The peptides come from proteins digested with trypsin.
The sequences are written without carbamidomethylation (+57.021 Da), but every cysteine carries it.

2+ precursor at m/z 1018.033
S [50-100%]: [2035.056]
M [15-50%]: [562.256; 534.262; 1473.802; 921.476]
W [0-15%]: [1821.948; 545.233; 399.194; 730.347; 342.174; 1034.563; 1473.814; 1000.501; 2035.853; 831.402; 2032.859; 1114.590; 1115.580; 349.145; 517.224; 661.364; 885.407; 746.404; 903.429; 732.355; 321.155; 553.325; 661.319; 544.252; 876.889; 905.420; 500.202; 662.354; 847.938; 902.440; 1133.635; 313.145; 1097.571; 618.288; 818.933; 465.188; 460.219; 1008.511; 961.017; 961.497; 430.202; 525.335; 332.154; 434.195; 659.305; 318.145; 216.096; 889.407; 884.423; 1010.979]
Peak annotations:
y6 661.364
y8 +PY 921.476
y9 +L 1034.563
y10 +V 1133.635
y14 1473.802
y15++ +Y 818.933
y17 +QG 1821.948
y18++ +V 961.017
b3 +NVQ 342.174
b4 +G 399.194
b5 +Y 562.256
b6 +P 659.305
b7 +A 730.347
b8 +T 831.402
b9 +A 902.440
b11 +VL 1114.590
b5-H2O 544.252
b5-NH3 545.233
b9-H2O 884.423
b9-NH3 885.407
b11-NH3 1097.571
prec 2035.056
int(SQ) 216.096
int(GYP) 318.145
Interpretation: NVQGYPATAVLPYSQALSR (prob. 0.99)
Molecular formula: C91H143N25O28
Calculated mass: 2034.0534 Da
Explained intensity: 74%
Cleavages seen: 12 of 18
Measured neutral mass: 2034.051 Da
Residues the ladder does not order: P12-Y13, S14-R19